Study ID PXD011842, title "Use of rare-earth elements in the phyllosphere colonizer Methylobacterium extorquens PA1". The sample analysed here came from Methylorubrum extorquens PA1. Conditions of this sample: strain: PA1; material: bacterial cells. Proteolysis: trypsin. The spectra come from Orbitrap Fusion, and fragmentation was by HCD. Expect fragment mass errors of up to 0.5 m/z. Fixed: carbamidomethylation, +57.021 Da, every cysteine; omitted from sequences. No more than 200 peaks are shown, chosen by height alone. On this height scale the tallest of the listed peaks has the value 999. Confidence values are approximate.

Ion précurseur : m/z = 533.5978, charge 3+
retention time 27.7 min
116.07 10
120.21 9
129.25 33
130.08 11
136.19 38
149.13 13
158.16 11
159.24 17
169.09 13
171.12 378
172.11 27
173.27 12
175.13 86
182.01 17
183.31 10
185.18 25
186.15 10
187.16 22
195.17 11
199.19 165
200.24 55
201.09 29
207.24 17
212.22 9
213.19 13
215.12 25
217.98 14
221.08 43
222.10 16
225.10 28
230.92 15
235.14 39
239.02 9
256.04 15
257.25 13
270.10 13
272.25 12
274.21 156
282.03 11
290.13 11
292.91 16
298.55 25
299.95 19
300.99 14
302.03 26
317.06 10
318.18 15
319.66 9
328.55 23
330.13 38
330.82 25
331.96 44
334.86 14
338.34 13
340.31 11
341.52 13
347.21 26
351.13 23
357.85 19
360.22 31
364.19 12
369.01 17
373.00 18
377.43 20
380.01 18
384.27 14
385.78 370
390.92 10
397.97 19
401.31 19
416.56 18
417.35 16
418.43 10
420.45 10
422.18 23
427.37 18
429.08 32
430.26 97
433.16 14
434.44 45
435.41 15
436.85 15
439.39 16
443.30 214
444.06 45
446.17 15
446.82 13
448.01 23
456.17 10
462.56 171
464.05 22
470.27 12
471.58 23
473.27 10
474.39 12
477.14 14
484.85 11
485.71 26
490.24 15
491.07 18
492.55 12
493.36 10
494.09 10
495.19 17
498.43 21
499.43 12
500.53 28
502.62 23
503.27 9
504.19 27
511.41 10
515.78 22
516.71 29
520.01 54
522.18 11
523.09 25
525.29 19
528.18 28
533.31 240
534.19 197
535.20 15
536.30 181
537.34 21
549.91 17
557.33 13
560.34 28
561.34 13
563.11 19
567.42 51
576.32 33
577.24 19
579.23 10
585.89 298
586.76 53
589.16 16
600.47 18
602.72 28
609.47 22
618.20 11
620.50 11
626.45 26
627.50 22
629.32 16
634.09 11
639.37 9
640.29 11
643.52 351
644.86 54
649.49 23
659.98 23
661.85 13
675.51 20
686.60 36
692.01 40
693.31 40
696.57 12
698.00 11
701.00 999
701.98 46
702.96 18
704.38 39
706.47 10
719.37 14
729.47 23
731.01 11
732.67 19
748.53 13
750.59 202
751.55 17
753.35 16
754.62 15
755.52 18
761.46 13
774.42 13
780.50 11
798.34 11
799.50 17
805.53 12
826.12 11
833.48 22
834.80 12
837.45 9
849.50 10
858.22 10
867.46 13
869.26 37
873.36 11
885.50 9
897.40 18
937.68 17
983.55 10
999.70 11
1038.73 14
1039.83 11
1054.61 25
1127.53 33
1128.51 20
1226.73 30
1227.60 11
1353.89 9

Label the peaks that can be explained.
175.13 -> y1, 274.21 -> y2, 385.78 -> y7++, 443.30 -> y8++, 536.30 -> y10++, 585.89 -> y11++, 643.52 -> y12++, 701.00 -> y13++, 750.59 -> y14++, 199.19 -> b2, 429.08 -> b4, 171.12 -> a2

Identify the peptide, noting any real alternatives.
VVDDVADDGGPREVR (very high, 99%)